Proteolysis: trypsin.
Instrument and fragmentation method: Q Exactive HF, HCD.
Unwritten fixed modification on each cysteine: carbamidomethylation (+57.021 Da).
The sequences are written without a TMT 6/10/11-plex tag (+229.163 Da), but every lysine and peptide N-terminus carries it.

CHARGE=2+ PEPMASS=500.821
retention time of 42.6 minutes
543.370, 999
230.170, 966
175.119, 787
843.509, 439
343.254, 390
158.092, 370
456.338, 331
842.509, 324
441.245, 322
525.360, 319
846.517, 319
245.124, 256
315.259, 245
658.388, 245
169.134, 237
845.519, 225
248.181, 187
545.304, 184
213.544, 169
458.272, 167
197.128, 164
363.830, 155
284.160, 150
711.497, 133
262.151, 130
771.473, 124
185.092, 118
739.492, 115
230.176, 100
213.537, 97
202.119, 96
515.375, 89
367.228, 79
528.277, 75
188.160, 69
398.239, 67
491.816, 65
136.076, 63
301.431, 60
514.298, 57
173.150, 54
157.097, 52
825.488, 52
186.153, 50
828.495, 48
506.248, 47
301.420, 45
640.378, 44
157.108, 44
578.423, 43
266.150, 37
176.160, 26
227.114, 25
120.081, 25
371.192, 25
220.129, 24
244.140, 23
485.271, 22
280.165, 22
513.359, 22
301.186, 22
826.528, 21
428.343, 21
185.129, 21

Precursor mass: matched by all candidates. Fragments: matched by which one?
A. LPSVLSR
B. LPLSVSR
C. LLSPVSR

C fits best. A count of matched b and y ions gives 6 for A, 6 for B and 10 for C.

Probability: 0.95
Peak assignments: 543.370 b3; 230.170 tag ion; 175.119 y1; 343.254 b1; 158.092 y1-NH3; 456.338 b2; 441.245 y4-NH3; 525.360 b3-H2O; 245.124 y2-NH3; 315.259 a1; 658.388 y6; 169.134 int PV-CO; 545.304 y5; 458.272 y4; 197.128 int PV; 284.160 int SPV; 711.497 a5; 262.151 y2; 185.092 int SP; 739.492 b5; 515.375 a3; 528.277 y5-NH3; 491.816 parent-H2O++; 157.097 int SP-CO; 640.378 y6-H2O; 157.108 y1-H2O; 266.150 int SPV-H2O; 371.192 int SPVS; 244.140 y2-H2O; 826.528 b6; 428.343 a2